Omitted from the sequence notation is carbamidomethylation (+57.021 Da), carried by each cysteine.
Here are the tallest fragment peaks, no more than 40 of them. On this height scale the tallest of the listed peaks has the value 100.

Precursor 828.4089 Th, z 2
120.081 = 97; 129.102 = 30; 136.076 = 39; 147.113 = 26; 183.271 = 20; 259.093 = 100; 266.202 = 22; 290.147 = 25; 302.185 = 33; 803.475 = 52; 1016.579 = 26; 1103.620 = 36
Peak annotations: 120.081 immonium F, 136.076 immonium Y, 259.093 b2, 803.475 y7, 1016.579 y9, 1103.620 y10
Leading candidate: EEMYSNVLASFIPR - 90%
Molecular formula: C74H114N18O23S | Precursor error: +0.5 ppm | Cleavages seen: 4 of 13 | Precursor neutral mass: 1654.803 Da

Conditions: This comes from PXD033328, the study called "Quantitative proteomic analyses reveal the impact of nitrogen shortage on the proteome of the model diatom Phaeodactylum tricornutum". Material from Phaeodactylum tricornutum was analysed. The study provides a reference proteome of the model diatom Phaeodactylum tricornutum under nitrogen shortage. Cells were grown for 7 days in triplicate flasks in nitrogen-rich (10N10P) or nitrate-free (00N10P) artificial seawater medium, and proteomes were compared by label-free quantitative proteomics. The sample: strain: Pt1 CCMP2561; material: cells; time: 7 days. The enzyme used for digestion was trypsin. Fragmentation by HCD; spectra measured on Q Exactive HF.